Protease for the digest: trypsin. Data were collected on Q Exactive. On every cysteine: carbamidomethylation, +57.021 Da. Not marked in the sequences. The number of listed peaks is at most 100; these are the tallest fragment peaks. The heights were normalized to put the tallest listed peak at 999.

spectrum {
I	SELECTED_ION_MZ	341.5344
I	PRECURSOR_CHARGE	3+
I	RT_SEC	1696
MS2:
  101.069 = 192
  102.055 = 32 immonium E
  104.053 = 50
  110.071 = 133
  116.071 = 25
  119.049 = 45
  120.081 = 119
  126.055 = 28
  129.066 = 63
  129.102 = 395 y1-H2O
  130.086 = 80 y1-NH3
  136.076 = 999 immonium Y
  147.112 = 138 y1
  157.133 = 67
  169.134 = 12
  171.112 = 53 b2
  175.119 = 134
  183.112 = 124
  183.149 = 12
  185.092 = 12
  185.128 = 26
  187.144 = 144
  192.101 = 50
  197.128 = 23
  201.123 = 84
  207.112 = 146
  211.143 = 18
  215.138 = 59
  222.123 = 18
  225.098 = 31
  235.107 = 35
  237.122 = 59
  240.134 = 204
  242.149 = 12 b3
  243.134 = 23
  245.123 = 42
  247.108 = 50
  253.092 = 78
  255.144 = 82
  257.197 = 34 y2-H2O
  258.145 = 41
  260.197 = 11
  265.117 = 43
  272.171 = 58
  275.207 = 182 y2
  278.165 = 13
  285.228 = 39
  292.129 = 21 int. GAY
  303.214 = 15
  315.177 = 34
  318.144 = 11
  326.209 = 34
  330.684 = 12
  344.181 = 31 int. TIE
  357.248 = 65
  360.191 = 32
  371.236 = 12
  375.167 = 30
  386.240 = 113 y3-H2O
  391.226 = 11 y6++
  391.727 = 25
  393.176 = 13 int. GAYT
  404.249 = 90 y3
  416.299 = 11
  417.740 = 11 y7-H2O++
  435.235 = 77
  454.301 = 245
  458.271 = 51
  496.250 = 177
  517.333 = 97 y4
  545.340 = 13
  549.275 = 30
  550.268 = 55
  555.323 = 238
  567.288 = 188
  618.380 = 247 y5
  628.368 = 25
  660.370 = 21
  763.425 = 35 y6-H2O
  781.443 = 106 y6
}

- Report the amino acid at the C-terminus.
  Lysine (K).

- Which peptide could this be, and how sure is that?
  LGAYTIEKK (confidence 99%)